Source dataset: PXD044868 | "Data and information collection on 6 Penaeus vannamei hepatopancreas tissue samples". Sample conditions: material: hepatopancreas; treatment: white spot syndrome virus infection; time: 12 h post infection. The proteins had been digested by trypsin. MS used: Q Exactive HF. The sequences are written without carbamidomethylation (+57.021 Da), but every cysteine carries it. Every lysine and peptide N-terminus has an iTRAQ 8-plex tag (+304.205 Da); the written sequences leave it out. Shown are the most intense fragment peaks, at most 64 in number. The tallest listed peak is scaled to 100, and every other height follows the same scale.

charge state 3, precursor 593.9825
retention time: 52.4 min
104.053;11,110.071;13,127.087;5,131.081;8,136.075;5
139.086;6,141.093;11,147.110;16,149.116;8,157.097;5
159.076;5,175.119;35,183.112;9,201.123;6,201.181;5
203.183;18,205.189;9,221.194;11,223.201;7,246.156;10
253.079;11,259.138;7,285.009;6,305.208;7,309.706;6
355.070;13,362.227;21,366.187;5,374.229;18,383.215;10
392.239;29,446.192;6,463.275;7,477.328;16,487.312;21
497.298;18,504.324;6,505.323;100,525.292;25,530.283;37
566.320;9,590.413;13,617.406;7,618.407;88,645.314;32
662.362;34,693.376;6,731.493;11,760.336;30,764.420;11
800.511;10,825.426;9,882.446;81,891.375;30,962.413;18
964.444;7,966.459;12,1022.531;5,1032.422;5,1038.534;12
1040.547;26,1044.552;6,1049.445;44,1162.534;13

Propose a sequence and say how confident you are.
SLIISAMDDFHAR
ID confidence: 0.99
Other contenders: none found

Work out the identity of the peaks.
175.119 y1, 246.156 y2, 383.215 y3, 530.283 y4, 645.314 y5, 760.336 y6, 891.375 y7, 446.192 y7++, 962.413 y8, 1049.445 y9, 1162.534 y10, 392.239 b1, 505.323 b2, 618.407 b3, 731.493 b4, 366.187 y3-NH3, 1032.422 y9-NH3, 487.312 b2-H2O, 800.511 b5-H2O, 477.328 a2, 590.413 a3, 131.081 internal SA-CO, 159.076 internal SA, 183.112 internal IS-H2O, 201.123 internal IS, 104.053 immonium M, 110.071 immonium H

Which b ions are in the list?
b1, b2, b3 and b4.